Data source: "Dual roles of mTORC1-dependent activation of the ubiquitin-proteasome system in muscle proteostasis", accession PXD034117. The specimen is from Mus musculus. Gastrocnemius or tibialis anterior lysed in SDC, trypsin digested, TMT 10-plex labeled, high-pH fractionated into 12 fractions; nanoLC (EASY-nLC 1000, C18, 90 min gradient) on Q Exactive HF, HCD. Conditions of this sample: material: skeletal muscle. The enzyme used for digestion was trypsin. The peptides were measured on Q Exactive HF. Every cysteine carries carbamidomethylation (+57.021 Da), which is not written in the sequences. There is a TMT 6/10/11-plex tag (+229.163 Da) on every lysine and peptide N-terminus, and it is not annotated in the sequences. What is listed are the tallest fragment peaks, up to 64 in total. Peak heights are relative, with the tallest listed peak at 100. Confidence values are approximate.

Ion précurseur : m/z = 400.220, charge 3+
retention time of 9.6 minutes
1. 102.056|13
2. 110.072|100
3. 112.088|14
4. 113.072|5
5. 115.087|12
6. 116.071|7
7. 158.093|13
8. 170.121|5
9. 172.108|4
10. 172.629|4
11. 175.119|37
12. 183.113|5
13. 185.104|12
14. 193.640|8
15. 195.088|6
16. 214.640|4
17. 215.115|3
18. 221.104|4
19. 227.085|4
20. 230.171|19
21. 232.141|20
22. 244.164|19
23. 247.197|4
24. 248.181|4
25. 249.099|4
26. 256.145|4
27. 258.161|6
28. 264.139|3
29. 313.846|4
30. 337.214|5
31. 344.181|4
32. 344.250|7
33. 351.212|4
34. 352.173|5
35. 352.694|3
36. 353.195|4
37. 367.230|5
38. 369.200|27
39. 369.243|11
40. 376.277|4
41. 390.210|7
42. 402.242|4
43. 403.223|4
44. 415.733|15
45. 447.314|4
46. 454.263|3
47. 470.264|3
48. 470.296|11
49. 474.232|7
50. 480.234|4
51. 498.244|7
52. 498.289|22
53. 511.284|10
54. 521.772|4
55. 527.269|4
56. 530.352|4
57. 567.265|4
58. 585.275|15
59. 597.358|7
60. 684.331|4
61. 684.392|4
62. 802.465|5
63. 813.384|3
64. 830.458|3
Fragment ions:
| m/z | ion |
|---|---|
| 175.119 | y1 |
| 232.141 | y2 |
| 369.200 | y3 |
| 185.104 | y3 2+ |
| 498.244 | y4 |
| 585.275 | y5 |
| 813.384 | y7 |
| 193.640 | b1 2+ |
| 258.161 | b2 2+ |
| 351.212 | b4 2+ |
| 830.458 | b5 |
| 415.733 | b5 2+ |
| 158.093 | y1-NH3 |
| 215.115 | y2-NH3 |
| 352.173 | y3-NH3 |
| 480.234 | y4-H2O |
| 567.265 | y5-H2O |
| 498.289 | b2-NH3 |
| 597.358 | b3-NH3 |
| 684.392 | b4-NH3 |
| 802.465 | a5 |
| 195.088 | internal HG |
| 102.056 | imm. E |
| 110.072 | imm. H |
| 112.088 | imm. R-NH3 |
| 230.171 | intact tag |
What it could be:
* REVSEHGR | 90%
Molecular formula: C46[13C]4H84N17[15N]O16; Calculated mass: 1197.6417 Da; Explained intensity: 64%; Cleavages seen: 7 of 7; Neutral mass: 1197.638 Da; Order not shown by the fragments: none